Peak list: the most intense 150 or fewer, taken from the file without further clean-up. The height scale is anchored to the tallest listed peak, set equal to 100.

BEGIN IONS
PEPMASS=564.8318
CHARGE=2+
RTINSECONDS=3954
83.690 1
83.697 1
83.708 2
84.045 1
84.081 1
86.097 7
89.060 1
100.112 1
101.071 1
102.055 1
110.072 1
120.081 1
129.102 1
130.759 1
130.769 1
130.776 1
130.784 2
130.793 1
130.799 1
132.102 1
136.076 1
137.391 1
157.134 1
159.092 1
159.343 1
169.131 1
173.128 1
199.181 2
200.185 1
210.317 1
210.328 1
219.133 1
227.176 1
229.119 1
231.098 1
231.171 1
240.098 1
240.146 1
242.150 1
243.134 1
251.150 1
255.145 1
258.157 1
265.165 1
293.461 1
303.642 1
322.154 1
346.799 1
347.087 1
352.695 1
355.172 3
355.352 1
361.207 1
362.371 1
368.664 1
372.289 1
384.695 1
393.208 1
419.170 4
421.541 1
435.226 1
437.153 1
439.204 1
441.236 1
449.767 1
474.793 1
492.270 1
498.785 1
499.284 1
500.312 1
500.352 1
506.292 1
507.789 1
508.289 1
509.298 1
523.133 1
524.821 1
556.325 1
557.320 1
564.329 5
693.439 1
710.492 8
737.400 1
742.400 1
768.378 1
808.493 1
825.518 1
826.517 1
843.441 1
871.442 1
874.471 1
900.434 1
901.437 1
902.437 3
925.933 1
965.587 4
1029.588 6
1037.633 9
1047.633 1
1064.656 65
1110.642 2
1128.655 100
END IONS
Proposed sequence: M[Oxidation]RDPIRILV - 90%
PTMs: oxidation on M1
Chemical formula: C49H89N15O13S
Calculated monoisotopic mass: 1127.6485 Da
Intensity explained: 48%
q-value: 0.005
Observed mass: 1127.649 Da
Fragment matches: 86.097: imm(L/I), 231.171: y2+, 240.146: b2-CH4SO+, 355.172: b3-CH4SO+, 384.695: b6-NH3++, 393.208: b6++, 419.170: b3+, 441.236: b7-NH3++, 500.352: y4+, 506.292: b8++, 556.325: precursor-NH3++, 710.492: y6+, 768.378: b6-NH3+, 808.493: y7-NH3+, 825.518: y7+, 826.517: y7+ iso1, 1128.655: precursor+

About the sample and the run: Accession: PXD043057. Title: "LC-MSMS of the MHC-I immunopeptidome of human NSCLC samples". This one is from Homo sapiens. Experimental condition: material: lung tumor tissue; clinical group: non-small cell lung carcinoma; extract: MHC class I immunoprecipitation (W6/32), eluted peptides. Sample preparation did not include digestion with a protease. Tandem mass spectra were obtained on orbitrap.